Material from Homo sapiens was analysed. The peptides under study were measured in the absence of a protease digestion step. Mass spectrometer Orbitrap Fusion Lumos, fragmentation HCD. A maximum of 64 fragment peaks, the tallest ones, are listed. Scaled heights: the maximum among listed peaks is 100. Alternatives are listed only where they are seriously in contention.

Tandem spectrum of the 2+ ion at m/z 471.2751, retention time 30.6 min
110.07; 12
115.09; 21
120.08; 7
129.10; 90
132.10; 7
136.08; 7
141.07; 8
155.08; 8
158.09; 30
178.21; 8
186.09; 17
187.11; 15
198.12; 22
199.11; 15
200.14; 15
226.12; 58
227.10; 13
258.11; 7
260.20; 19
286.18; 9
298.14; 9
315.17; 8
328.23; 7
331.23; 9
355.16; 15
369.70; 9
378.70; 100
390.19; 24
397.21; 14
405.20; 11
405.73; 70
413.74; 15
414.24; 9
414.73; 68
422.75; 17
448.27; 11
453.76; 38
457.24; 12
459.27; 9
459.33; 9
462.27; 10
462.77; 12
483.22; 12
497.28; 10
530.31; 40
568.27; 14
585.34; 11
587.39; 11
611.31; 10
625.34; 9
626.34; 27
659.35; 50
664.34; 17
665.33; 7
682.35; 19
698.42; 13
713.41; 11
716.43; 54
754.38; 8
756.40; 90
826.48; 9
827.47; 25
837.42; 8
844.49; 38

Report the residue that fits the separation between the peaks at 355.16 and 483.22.
Observed difference: 128.06. Matching residue: glutamine (Q). Residue mass: 128.06.

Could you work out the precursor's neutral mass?
It is 940.536 Da, since (m/z − 1.00728) × 2 gives that value.

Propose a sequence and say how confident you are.
PQEQKAKI
ID confidence: 99%
Close rivals: none found

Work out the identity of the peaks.
132.10 = y1, 198.12 = a2, 226.12 = b2, 260.20 = y2, 328.23 = int(KAK), 331.23 = y3, 355.16 = b3, 397.21 = b7-NH3++, 405.73 = b7++, 413.74 = y7-H2O++, 414.24 = y7-NH3++, 422.75 = y7++, 457.24 = int(EQKA), 459.33 = y4, 462.27 = prec-H2O++, 462.77 = prec-NH3++, 483.22 = b4, 587.39 = y5, 611.31 = b5, 664.34 = b6-H2O, 665.33 = b6-NH3, 682.35 = b6, 698.42 = y6-H2O, 716.43 = y6, 826.48 = y7-H2O, 827.47 = y7-NH3, 844.49 = y7
Probably mixed in: NAPEANRGL/2 at m/z 471.24, with 186.09 = b2, 459.27 = y4, 530.31 = y5, 659.35 = y6, 756.40 = y7